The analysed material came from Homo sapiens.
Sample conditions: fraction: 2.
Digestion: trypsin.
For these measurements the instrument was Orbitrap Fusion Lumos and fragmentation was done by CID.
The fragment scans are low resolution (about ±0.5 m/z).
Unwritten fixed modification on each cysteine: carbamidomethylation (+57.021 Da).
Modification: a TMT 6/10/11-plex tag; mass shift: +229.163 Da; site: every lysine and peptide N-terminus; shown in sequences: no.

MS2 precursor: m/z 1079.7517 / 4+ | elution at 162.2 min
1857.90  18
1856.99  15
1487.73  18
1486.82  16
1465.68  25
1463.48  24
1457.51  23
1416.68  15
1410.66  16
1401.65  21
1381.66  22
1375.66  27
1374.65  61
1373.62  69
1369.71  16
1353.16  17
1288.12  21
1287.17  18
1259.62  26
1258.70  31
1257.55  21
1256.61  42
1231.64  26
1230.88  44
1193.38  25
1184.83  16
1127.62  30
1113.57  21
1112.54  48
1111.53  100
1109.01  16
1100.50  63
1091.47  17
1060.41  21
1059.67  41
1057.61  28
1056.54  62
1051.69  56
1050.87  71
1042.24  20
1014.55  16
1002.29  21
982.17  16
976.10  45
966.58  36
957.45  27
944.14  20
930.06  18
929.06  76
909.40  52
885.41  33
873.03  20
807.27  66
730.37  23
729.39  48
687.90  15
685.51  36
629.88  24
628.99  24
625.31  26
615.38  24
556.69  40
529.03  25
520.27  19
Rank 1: SLGQNPTEAELQDMINEVDADGN[Deamidated]GTIDFPEFLTM[Oxidation]MAR (confidence 0.40); else SLGQNPTEAELQDMINEVDADGN[Deamidated]GTIDFPEFLTMM[Oxidation]AR (confidence 0.40); else something unlisted (confidence 0.20)
Localization is not certain.
Observed mass: 4314.978 Da
Fragment annotation for the first candidate:
m/z 615.38: b4
m/z 625.31: y5
m/z 628.99: b10++
m/z 685.51: b11++
m/z 729.39: b5
m/z 730.37: b5 M+1
m/z 885.41: y7
m/z 909.40: y16++ or b7-H2O
m/z 929.06: b15++
m/z 966.58: y17++
m/z 1002.29: y18++
m/z 1014.55: y8
m/z 1056.54: b8
m/z 1057.61: b8 M+1
m/z 1059.67: y19++
m/z 1100.50: b18++
m/z 1109.01: y20++
m/z 1111.53: y9
m/z 1112.54: y9 M+1
m/z 1127.62: b9
m/z 1193.38: b20++
m/z 1230.88: y22++
m/z 1256.61: b10
m/z 1257.55: b10 M+1
m/z 1258.70: y10
m/z 1259.62: y10 M+1
m/z 1287.17: y23++
m/z 1369.71: b11
m/z 1373.62: y11
m/z 1374.65: y11 M+1
m/z 1486.82: y12
m/z 1487.73: y12 M+1
m/z 1856.99: b15
m/z 1857.90: b15 M+1